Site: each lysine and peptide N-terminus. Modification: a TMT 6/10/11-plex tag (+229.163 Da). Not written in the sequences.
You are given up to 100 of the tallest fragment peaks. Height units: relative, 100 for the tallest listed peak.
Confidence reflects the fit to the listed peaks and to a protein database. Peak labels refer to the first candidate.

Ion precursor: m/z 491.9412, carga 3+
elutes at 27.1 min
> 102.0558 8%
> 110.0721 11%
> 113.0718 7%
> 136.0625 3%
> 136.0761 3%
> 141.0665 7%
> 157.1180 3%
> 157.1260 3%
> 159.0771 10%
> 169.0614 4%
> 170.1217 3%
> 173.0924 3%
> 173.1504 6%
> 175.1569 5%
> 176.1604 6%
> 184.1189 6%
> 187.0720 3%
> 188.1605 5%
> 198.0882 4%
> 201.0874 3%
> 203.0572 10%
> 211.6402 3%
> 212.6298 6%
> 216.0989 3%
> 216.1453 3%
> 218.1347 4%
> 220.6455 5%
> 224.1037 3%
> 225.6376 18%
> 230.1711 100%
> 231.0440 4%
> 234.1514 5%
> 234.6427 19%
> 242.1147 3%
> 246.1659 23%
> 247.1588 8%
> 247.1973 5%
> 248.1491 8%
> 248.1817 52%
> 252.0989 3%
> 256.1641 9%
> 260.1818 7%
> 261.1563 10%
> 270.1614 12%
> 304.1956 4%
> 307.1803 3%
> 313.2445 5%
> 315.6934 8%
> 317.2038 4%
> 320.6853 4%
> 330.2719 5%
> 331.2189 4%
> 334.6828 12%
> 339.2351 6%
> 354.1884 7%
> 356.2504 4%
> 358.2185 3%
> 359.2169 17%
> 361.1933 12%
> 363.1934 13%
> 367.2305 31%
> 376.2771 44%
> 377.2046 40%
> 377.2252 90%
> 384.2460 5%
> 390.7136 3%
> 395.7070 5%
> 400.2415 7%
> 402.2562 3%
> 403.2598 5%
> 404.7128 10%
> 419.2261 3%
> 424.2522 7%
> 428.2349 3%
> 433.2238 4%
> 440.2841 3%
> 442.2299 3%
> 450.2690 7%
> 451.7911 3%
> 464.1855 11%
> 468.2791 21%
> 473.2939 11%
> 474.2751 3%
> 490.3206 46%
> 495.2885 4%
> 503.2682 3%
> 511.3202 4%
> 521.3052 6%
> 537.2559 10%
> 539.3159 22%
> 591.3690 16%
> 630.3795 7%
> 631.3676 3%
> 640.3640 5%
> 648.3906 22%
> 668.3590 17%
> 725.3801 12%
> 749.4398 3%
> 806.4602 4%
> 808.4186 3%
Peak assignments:
mz,ion
376.2771,y1 +K
490.3206,y2 +N
591.3690,y3 +T
648.3906,y4 +G
749.4398,y5 +T
806.4602,y6 +G
367.2305,b1 +H
184.1189,b1(2+)
468.2791,b2 +T
234.6427,b2(2+)
539.3159,b3 +A
270.1614,b3(2+)
668.3590,b4 +E
334.6828,b4(2+)
725.3801,b5 +G
363.1934,b5(2+)
442.2299,b7(2+) +TG
473.2939,y2-NH3
630.3795,y4-H2O
631.3676,y4-NH3
315.6934,y4-H2O(2+)
450.2690,b2-H2O
225.6376,b2-H2O(2+)
521.3052,b3-H2O
261.1563,b3-H2O(2+)
354.1884,b5-H2O(2+)
808.4186,b6-H2O
404.7128,b6-H2O(2+)
433.2238,b7-H2O(2+)
339.2351,a1
440.2841,a2
511.3202,a3
640.3640,a4
141.0665,internal GT-H2O
159.0771,internal GT
169.0614,internal EG-H2O
173.0924,internal TA
187.0720,internal EG
198.0882,internal TN-H2O
201.0874,internal AE
216.0989,internal TN
102.0558,immonium E
110.0721,immonium H
230.1711,whole tag
Proposed sequence: HTAEGTGTNK [very strong]
Formula: C56[13C]8H106N16[15N]2O21 | Calculated mass: 1472.7989 Da | Error: +1.9 ppm | Explained intensity: 54% | Precursor neutral mass: 1472.802 Da | Residues whose order the peaks leave open: none

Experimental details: The origin of the sample is Homo sapiens. Experimental condition: strain: SK-MEL-28; material: cultured cells; extract: MHC class I immunoprecipitated peptides. enzyme=trypsin. The instrument in this experiment was Q Exactive HF; ions were fragmented by HCD.